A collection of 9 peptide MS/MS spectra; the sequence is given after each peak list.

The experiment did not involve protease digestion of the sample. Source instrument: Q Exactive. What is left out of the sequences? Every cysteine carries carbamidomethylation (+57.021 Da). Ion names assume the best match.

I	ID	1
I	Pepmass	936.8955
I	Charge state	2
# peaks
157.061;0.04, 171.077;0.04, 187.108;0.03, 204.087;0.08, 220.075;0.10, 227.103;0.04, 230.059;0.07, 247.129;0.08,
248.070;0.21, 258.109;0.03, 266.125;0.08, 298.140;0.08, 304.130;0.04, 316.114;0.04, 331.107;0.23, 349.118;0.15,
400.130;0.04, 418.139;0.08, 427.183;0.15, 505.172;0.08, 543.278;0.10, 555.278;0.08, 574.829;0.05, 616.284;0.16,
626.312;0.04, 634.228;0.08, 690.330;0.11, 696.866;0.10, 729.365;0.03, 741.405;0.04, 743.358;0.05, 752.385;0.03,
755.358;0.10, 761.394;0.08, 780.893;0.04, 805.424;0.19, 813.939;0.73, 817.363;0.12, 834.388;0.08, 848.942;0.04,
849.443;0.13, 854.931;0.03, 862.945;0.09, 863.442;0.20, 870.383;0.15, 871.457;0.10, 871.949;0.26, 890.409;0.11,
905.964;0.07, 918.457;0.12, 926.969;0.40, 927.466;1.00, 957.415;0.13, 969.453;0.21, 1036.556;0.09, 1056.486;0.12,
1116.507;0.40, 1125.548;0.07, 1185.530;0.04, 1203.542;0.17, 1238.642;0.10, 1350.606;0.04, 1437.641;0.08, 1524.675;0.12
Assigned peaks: 247.129 = y2 | 690.330 = y6 | 890.409 = y8 | 1116.507 = y10 | 1203.542 = y11 | 1350.606 = y12 | 1437.641 = y13 | 1524.675 = y14 | 248.070 = b2 | 349.118 = b3 | 1185.530 = y11-H2O | 230.059 = b2-H2O | 331.107 = b3-H2O | 418.139 = b4-H2O | 505.172 = b5-H2O | 220.075 = a2 | 298.140 = internal-PEA | 316.114 = internal-AED | 427.183 = internal-PEAE | 555.278 = internal-PEAEK | 626.312 = internal-PEAEKA
Peptide: CSTSSFSPEAEKAEDVE
Match confidence: 0.99
PTMs: only the fixed ones
Calculated mass: 1871.7731 Da

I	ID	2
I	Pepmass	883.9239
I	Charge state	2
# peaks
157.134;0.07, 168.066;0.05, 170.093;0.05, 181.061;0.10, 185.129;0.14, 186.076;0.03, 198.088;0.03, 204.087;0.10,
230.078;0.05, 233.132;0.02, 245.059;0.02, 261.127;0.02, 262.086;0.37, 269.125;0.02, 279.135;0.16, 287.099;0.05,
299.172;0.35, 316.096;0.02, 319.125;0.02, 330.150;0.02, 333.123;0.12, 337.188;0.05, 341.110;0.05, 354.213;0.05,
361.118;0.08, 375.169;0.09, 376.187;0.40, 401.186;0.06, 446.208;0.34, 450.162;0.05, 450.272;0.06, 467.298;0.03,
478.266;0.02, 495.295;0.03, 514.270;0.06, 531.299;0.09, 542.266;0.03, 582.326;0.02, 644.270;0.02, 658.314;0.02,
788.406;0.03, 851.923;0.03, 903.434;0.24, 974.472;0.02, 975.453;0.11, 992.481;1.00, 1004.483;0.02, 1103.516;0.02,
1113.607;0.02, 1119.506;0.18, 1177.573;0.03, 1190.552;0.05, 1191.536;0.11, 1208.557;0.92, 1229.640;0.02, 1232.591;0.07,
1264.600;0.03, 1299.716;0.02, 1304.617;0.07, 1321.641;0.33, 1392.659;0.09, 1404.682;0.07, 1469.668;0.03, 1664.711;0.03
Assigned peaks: 319.125 = y3 | 992.481 = y9 | 1208.557 = y11 | 1321.641 = y12 | 185.129 = b2 | 299.172 = b3 | 446.208 = b4 | 974.472 = y9-H2O | 975.453 = y9-NH3 | 1103.516 = y10-H2O | 1190.552 = y11-H2O | 1191.536 = y11-NH3 | 1304.617 = y12-NH3 | 1404.682 = y13-CH4SO | 495.295 = b5-CH4SO | 542.266 = b5-NH3 | 582.326 = b6-CH4SO | 157.134 = a2 | 851.923 = precursor-CH4SO²⁺ | 230.078 = internal-ND | 233.132 = internal-M(ox)I-CO | 261.127 = internal-M(ox)I | 262.086 = internal-NM(ox) | 287.099 = internal-GND | 333.123 = internal-ANM(ox) | 375.169 = internal-NM(ox)I | 450.162 = internal-YGND
Peptide: LANM(ox)ISEPRISYGNDA
Match confidence: 0.90
PTMs: oxidation on M4
Calculated mass: 1765.8305 Da

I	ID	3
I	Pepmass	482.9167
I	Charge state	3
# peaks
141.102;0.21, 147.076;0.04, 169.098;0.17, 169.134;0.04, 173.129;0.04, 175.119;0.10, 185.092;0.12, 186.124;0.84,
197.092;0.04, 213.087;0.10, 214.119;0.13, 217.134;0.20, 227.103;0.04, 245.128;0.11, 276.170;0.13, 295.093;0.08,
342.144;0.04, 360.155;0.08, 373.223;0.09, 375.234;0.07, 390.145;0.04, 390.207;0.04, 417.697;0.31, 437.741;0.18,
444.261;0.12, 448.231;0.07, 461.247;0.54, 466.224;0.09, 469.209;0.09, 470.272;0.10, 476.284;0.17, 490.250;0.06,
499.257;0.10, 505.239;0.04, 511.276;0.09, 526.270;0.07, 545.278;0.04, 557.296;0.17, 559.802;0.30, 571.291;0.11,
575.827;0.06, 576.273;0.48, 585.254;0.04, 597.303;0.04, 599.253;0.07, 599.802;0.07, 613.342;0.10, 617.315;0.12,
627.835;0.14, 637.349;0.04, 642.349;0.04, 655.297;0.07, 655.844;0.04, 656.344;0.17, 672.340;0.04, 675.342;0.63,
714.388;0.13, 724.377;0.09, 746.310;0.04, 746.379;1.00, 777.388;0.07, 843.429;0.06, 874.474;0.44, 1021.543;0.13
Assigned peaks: 461.247 = y4 | 576.273 = y5 | 675.342 = y6 | 746.379 = y7 | 874.474 = y8 | 437.741 = y8²⁺ | 1021.543 = y9 | 511.276 = y9²⁺ | 559.802 = y10²⁺ | 617.315 = y11²⁺ | 214.119 = b2 | 197.092 = b2-NH3 | 186.124 = a2 | 185.092 = internal-DP-CO | 213.087 = internal-DP | 217.134 = internal-PF-CO | 245.128 = internal-PF | 276.170 = internal-FK | 360.155 = internal-DPF | 373.223 = internal-PFK | 444.261 = internal-PFKA
Peptide: NVDPFKAVDTNRA
Match confidence: 0.99
PTMs: none
Calculated mass: 1445.7263 Da

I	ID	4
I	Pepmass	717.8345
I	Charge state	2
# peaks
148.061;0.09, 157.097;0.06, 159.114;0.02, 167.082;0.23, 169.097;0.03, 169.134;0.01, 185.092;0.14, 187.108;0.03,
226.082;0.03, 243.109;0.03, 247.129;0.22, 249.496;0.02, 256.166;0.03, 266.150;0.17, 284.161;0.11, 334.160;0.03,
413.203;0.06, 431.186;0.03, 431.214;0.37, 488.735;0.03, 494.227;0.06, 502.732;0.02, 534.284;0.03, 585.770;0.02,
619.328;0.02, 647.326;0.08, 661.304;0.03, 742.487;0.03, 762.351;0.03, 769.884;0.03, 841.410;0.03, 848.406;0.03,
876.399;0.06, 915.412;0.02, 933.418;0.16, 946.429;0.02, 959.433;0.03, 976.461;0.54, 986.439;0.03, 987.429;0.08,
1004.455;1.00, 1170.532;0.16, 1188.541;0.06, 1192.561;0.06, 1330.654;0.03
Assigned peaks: 148.061 = y1 | 247.129 = y2 | 334.160 = y3 | 431.214 = y4 | 1192.561 = y12 | 243.109 = b2 | 661.304 = b5 | 876.399 = b8 | 933.418 = b9 | 1004.455 = b10 | 502.732 = b10²⁺ | 1188.541 = b12 | 413.203 = y4-H2O | 226.082 = b2-NH3 | 915.412 = b9-H2O | 986.439 = b10-H2O | 987.429 = b10-NH3 | 1170.532 = b12-H2O | 585.770 = b12-H2O²⁺ | 848.406 = a8 | 976.461 = a10 | 157.097 = internal-PS-CO | 159.114 = internal-SV-CO | 167.082 = internal-PS-H2O | 169.097 = internal-AP | 185.092 = internal-PS | 187.108 = internal-SV | 266.150 = internal-PSV-H2O | 284.161 = internal-PSV
Peptide: NQDFRGSAGAPSVE
Match confidence: 0.99
PTMs: none
Calculated mass: 1433.6535 Da

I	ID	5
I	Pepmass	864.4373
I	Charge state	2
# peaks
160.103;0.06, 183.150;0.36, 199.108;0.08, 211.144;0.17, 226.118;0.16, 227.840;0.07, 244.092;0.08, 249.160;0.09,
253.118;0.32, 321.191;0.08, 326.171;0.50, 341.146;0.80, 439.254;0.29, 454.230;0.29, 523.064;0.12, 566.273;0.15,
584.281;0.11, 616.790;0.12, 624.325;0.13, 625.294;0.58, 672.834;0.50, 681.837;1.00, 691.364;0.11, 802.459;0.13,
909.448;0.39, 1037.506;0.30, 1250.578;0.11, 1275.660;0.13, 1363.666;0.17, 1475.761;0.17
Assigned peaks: 253.118 = y2 | 691.364 = y6 | 211.144 = b2 | 454.230 = b4 | 1037.506 = b9 | 624.325 = b11²⁺ | 681.837 = b12²⁺ | 1475.761 = b13 | 321.191 = b3-H2O | 672.834 = b12-H2O²⁺ | 183.150 = a2 | 199.108 = internal-PT | 226.118 = internal-PQ | 244.092 = internal-QD | 326.171 = internal-PLD | 341.146 = internal-PQD | 439.254 = internal-PLDL | 584.281 = internal-PTFHT
Peptide: LPQDPTFHTPLDLYA
Match confidence: 0.90
PTMs: none
Calculated mass: 1726.8566 Da

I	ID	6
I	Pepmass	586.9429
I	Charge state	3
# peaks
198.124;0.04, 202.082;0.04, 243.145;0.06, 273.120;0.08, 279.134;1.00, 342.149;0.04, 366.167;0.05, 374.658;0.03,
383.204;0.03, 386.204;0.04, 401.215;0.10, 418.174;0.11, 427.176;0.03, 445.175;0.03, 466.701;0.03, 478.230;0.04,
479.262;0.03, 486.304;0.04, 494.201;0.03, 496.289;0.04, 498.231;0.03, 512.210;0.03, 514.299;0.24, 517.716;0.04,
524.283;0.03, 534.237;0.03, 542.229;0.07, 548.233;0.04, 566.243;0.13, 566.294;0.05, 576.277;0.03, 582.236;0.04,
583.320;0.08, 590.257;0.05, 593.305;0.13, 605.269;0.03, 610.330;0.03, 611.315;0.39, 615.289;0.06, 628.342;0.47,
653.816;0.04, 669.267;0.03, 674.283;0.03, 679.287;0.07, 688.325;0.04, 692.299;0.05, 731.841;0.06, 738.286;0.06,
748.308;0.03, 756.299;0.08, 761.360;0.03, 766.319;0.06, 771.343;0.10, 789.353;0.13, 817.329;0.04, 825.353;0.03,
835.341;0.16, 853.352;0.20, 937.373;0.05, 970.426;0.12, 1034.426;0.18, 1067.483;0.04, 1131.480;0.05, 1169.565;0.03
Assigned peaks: 628.342 = y6 | 366.167 = b3 | 582.236 = b5 | 679.287 = b6 | 1034.426 = b9 | 1131.480 = b10 | 610.330 = y6-H2O | 611.315 = y6-NH3
Peptide: (ac)-EPPSEPEPEPQPLAEA
Match confidence: 0.90
PTMs: acetylation on the N-terminus
Calculated mass: 1757.7996 Da

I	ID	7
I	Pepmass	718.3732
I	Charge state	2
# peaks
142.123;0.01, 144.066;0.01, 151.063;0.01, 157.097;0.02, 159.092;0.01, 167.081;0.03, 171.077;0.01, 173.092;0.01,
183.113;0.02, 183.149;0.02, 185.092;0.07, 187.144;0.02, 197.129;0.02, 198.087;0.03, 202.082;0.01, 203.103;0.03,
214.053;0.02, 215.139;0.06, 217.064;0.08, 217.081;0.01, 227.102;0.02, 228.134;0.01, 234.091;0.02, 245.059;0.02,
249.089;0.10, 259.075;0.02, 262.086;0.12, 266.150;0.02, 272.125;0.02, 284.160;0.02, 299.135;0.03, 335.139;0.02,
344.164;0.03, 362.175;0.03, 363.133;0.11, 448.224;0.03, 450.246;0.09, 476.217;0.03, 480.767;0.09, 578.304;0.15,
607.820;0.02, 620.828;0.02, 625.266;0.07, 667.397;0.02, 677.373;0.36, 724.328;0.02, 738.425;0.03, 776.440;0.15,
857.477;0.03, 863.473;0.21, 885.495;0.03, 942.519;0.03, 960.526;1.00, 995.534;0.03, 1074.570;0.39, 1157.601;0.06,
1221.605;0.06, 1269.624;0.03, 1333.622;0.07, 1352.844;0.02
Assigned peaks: 450.246 = y4 | 578.304 = y5 | 677.373 = y6 | 776.440 = y7 | 863.473 = y8 | 960.526 = y9 | 480.767 = y9²⁺ | 1074.570 = y10 | 1221.605 = y11 | 215.139 = b2 | 362.175 = b3 | 476.217 = b4 | 942.519 = y9-H2O | 1157.601 = y11-CH4SO | 197.129 = b2-H2O | 344.164 = b3-H2O | 187.144 = a2 | 448.224 = a4 | 157.097 = internal-PS-CO | 167.081 = internal-PS-H2O | 185.092 = internal-PS | 228.134 = internal-VQ | 234.091 = internal-M(ox)N-CO | 249.089 = internal-TM(ox) | 262.086 = internal-M(ox)N | 266.150 = internal-PSV-H2O | 284.160 = internal-PSV | 299.135 = internal-NPS | 363.133 = internal-TM(ox)N
Peptide: ITM(ox)NPSVVQRAFG
Match confidence: 0.99
PTMs: oxidation on M3
Calculated mass: 1434.7289 Da

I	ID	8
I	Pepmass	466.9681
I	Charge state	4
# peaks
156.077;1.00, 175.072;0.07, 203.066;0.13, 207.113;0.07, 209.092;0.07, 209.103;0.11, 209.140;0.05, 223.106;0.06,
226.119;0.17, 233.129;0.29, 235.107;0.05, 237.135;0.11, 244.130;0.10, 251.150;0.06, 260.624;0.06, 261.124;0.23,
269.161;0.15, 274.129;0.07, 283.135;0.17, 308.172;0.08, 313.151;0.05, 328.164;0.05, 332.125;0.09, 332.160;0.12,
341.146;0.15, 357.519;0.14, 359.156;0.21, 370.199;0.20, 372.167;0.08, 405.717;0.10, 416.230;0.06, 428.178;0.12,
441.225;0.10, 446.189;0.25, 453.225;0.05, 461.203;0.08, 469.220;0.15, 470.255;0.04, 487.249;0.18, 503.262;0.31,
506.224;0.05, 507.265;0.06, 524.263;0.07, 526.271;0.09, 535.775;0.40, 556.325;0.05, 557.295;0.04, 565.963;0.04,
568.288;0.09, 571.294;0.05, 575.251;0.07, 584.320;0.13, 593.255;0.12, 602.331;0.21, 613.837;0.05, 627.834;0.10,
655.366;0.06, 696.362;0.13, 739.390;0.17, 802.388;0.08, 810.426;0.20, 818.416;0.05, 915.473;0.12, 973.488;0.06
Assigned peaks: 156.077 = y1 | 269.161 = y2 | 416.230 = y3 | 503.262 = y4 | 602.331 = y5 | 739.390 = y6 | 370.199 = y6²⁺ | 810.426 = y7 | 405.717 = y7²⁺ | 973.488 = y8 | 487.249 = y8²⁺ | 535.775 = y9²⁺ | 357.519 = y9³⁺ | 244.130 = b2 | 359.156 = b3 | 446.189 = b4 | 593.255 = b5 | 251.150 = y2-H2O | 584.320 = y5-H2O | 226.119 = b2-H2O | 341.146 = b3-H2O | 428.178 = b4-H2O | 575.251 = b5-H2O | 175.072 = internal-DS-CO | 203.066 = internal-DS | 207.113 = internal-SF-CO | 209.103 = internal-AH | 209.140 = internal-HV-CO | 233.129 = internal-PY-CO | 235.107 = internal-SF | 237.135 = internal-HV | 261.124 = internal-PY | 308.172 = internal-AHV | 332.160 = internal-PYA | 372.167 = internal-YAH | 469.220 = internal-PYAH | 568.288 = internal-PYAHV
Peptide: DKDSFSDPYAHVSFLH
Match confidence: 0.99
PTMs: none
Calculated mass: 1863.8428 Da

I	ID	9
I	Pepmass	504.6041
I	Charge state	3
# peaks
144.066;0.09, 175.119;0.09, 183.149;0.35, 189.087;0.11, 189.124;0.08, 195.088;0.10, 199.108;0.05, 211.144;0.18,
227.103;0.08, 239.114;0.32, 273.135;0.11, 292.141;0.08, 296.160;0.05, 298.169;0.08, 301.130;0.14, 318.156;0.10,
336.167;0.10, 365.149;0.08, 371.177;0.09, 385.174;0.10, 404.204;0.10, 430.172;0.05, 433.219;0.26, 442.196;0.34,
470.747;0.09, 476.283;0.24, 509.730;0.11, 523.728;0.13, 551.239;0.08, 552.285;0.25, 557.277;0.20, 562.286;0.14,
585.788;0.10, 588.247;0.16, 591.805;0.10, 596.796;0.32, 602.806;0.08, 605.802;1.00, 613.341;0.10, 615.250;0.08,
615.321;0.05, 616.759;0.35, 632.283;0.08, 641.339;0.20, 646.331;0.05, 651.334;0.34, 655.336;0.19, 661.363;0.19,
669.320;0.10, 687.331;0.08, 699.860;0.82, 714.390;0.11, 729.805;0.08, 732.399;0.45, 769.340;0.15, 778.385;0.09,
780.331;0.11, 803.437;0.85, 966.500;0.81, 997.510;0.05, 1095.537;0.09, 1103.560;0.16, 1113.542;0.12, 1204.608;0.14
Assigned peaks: 189.124 = y2 | 661.363 = y7 | 732.399 = y8 | 803.437 = y9 | 966.500 = y10 | 1103.560 = y11 | 552.285 = y11²⁺ | 1204.608 = y12 | 602.806 = y12²⁺ | 651.334 = y13²⁺ | 699.860 = y14²⁺ | 211.144 = b2 | 714.390 = y8-H2O | 183.149 = a2 | 199.108 = internal-PT | 239.114 = internal-TH | 273.135 = internal-HY-CO | 296.160 = internal-PPT | 301.130 = internal-HY | 318.156 = internal-PTH-H2O | 336.167 = internal-PTH | 433.219 = internal-PPTH
Peptide: IPPTHYAASRAASVA
Match confidence: 0.99
PTMs: none
Calculated mass: 1510.7892 Da